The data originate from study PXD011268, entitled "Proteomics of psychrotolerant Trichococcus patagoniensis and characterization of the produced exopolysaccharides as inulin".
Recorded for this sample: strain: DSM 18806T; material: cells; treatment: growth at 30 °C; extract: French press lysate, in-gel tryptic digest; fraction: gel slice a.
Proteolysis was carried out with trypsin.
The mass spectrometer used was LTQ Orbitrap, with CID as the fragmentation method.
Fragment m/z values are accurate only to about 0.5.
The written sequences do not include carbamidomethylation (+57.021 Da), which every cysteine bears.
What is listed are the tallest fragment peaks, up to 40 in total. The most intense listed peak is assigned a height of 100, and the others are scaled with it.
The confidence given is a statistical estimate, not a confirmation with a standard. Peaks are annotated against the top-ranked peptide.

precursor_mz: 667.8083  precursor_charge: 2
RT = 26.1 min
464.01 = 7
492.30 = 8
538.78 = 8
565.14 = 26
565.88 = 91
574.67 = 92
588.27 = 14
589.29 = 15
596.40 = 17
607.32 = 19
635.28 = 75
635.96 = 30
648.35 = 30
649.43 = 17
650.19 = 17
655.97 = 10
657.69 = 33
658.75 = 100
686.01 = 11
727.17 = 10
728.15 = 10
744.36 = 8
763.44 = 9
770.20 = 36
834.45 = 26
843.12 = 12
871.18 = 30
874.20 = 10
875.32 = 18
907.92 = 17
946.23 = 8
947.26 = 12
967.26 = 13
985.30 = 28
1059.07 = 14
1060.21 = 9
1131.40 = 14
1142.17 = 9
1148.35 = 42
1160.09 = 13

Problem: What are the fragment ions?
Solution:
492.30  y4
770.20  y6 +YD
871.18  y7 +T
985.30  y8 +N
1148.35  y9 +Y
574.67  y9^2
464.01  b4
565.14  b5 +T
728.15  b6 +Y
843.12  b7 +D
967.26  y8-H2O
658.75  precursor-H2O^2

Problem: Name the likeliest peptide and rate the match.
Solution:
- SVYNTYDSMVR, almost certain

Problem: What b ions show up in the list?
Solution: b4, b5, b6 and b7.

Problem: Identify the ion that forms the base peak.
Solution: Ion: precursor-H2O^2. m/z: 658.75. Corresponds to the whole peptide after loss of water.

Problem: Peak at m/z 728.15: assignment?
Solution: The peak at m/z 728.15 belongs to b6, i.e. the first 6 residues (SVYNTY), charge 1+.

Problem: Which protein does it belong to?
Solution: Phosphoribosylformylglycinamidine synthase subunit PurL (purL, A0A2T5IIH5), residues 427 to 437.